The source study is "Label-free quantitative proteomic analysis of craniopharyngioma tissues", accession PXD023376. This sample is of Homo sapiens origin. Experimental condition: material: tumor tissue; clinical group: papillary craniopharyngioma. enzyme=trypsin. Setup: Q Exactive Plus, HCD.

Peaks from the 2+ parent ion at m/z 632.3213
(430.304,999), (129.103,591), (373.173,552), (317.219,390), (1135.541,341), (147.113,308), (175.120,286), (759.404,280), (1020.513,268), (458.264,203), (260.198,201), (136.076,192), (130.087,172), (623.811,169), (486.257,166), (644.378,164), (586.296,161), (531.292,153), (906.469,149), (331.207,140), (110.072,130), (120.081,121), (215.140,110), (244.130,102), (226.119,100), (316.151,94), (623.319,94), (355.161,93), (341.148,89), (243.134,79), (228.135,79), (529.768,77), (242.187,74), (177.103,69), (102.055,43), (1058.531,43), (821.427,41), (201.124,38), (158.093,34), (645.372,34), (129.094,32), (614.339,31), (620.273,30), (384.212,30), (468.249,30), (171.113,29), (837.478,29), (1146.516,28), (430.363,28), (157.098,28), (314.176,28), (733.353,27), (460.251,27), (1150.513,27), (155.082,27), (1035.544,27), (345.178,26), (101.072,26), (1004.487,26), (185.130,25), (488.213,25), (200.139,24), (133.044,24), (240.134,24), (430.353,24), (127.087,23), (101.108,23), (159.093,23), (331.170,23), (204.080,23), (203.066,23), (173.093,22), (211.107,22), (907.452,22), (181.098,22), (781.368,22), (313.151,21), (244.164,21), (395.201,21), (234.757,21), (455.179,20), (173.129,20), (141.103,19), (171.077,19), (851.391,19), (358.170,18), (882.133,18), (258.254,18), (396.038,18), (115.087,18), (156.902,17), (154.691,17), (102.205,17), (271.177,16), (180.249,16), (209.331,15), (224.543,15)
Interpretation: KDNFDIAEGVR
Estimated confidence: near certain, 99%
Theoretical neutral mass: 1262.6255 Da; Explained intensity: 31%; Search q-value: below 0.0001; Source protein: 2'-5'-oligoadenylate synthase 2 (OAS2, P29728); Location: 239-249; Species: Homo sapiens
Annotated peaks:
175.120  y1
331.207  y3
460.251  y4
531.292  y5
644.378  y6
759.404  y7
906.469  y8
1020.513  y9
1135.541  y10
244.130  b2
358.170  b3
620.273  b5
733.353  b6
158.093  y1-NH3
314.176  y3-NH3
226.119  b2-H2O
341.148  b3-NH3
488.213  b4-NH3
101.108  a1
623.319  precursor-H2O^2
623.811  precursor-NH3^2
102.055  imm. E
120.081  imm. F